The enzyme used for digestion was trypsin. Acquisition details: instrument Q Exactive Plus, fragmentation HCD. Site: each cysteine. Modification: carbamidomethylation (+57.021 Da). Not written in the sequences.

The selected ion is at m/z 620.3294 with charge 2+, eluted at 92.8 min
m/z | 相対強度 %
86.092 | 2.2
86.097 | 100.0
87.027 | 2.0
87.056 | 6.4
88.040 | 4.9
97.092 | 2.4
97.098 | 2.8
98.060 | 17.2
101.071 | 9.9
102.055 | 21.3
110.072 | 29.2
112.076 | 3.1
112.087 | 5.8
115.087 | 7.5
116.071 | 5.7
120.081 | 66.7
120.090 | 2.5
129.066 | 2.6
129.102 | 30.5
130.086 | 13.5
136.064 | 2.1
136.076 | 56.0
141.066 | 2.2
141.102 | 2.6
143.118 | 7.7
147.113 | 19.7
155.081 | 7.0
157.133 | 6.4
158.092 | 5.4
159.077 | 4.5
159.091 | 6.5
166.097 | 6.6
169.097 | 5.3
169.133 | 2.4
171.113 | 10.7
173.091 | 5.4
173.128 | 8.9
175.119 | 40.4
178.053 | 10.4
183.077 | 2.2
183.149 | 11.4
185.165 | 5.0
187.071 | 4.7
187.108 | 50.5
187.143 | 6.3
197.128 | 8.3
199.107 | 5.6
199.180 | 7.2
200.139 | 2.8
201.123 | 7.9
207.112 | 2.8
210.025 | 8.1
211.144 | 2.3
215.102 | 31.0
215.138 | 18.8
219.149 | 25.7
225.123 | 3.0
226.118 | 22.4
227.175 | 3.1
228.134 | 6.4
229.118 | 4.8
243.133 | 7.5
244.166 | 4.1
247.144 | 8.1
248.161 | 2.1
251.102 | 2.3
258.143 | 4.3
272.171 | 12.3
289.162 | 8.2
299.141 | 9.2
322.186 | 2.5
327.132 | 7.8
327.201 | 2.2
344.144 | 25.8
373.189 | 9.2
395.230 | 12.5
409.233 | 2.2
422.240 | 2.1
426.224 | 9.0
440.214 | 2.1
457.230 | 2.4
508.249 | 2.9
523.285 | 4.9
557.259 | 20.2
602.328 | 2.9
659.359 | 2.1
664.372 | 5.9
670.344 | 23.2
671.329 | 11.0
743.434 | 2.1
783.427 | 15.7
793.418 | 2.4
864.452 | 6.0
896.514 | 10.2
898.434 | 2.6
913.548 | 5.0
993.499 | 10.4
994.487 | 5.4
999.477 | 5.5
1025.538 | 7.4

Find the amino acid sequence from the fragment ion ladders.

The precursor has m/z 620.3294 and charge 2+, which gives a neutral mass of 1238.644 Da.

From the C-terminus, the y series, with water plus one proton (19.018) as its origin:
y1 175.119: +156.101 = R
y2 289.162: +114.043 = N
y3 426.224: +137.062 = H
y4 557.259: +131.035 = M
y5 670.344: +113.085 = L/I
y6 783.427: +113.083 = L/I
y7 896.514: +113.087 = L/I
Gap between the last y ion and the whole peptide (MH+): 343.14 = a gap that this step does not resolve

We read the b series from the N-terminus, starting from a proton (1.007):
b2 215.102: +214.095 = maybe D + V; order not shown
b3 344.144: +129.042 = E
b4 457.230: +113.086 = L/I

These steps get as far as [214.095 Da]ELLLMHNR, leaving the gaps open. L = Leu or Ile.

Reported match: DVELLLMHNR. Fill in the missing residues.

- DV: calculated 214.095, observed 214.095
The peptide's calculated mass is 1238.644 Da.

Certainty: 99%
Ions assigned: y1 = 175.119; y2 = 289.162; y3 = 426.224; y4 = 557.259; y5 = 670.344; y6 = 783.427; y7 = 896.514; b2 = 215.102; b3 = 344.144; b4 = 457.230; y1-NH3 = 158.092; a1 = 88.040; a2 = 187.108; L/I immonium = 86.097; N immonium = 87.056; E immonium = 102.055; H immonium = 110.072; R-NH3 immonium = 112.087